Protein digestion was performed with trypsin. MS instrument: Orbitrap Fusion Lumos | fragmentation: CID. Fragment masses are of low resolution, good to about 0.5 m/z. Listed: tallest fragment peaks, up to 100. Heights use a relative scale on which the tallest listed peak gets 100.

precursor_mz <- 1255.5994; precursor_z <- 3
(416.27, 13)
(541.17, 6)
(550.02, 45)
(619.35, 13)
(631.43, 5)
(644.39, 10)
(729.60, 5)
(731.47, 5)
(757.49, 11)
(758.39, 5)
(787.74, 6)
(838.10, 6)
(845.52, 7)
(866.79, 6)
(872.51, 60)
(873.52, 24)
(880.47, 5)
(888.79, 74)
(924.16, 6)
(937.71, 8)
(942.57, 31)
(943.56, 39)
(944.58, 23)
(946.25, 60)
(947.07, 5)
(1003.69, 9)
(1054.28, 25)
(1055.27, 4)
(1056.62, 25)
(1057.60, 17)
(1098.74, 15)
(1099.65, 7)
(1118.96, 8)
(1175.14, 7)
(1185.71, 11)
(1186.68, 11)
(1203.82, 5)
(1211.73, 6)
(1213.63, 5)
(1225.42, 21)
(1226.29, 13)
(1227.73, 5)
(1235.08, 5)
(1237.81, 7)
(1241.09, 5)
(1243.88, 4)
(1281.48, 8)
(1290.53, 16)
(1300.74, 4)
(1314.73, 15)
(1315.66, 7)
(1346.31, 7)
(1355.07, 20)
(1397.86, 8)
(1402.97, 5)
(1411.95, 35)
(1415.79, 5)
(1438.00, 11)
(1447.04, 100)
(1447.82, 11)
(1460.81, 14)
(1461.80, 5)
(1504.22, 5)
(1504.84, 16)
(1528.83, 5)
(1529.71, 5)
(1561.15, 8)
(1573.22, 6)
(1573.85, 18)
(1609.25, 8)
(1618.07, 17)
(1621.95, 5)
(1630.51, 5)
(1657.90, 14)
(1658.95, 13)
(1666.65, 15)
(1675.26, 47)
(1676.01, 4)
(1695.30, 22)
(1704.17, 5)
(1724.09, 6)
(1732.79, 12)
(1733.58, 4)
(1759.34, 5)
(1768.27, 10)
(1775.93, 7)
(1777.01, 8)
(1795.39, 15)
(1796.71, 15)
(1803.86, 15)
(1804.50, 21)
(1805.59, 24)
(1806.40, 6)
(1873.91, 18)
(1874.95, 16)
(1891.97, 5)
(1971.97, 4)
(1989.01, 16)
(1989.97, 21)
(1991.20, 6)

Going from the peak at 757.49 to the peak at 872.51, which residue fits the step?
The residue matching the gap of 115.02 is aspartate (D), residue mass 115.03.

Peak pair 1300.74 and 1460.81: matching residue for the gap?
Measured gap 160.07 versus residue mass 160.03: a match to cysteine (C) with carbamidomethylation.

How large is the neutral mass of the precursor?
With 1.00728 as the proton mass, (m/z − 1.00728) × 3 = 3763.776 Da.

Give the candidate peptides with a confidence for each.
(+229.16)-ADNNIDANEETLETDDTTIC(+57.02)SDRPPENEK(+229.16) [highly likely, 90%]

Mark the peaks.
- 416.27: b2
- 550.02: y7++
- 619.35: y3
- 644.39: b4
- 757.49: b5
- 758.39: b5 13C
- 838.10: y12++
- 845.52: y5
- 872.51: b6
- 873.52: b6 13C
- 880.47: b14++
- 888.79: y13++
- 942.57: y6
- 943.56: b7
- 944.58: b7 13C
- 946.25: y14++
- 1003.69: y15++ or y24+++
- 1054.28: y16++
- 1098.74: y7
- 1099.65: y7 13C
- 1118.96: y17++
- 1175.14: y18++
- 1186.68: b9
- 1213.63: y8
- 1290.53: y20++
- 1300.74: y9
- 1355.07: y21++
- 1411.95: y22++
- 1447.04: y23++
- 1460.81: y10
- 1461.80: y10 13C
- 1504.84: y24++
- 1529.71: b12
- 1573.85: y11
- 1621.95: b27-H2O++
- 1657.90: y12-NH3
- 1675.26: y27++
- 1695.30: b28++
- 1732.79: y28++
- 1775.93: y13
- 1777.01: y13 13C
- 1873.91: y14-NH3
- 1971.97: b16-H2O
- 1989.01: y15-NH3
- 1989.97: b16

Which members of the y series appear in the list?
y3, y5, y6, y7, y8, y9, y10, y11, y12, y13, y14, y16, y17, y18, y20, y21, y22, y23, y24, y27 and y28.

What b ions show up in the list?
b2, b4, b5, b6, b7, b9, b12, b14, b16 and b28.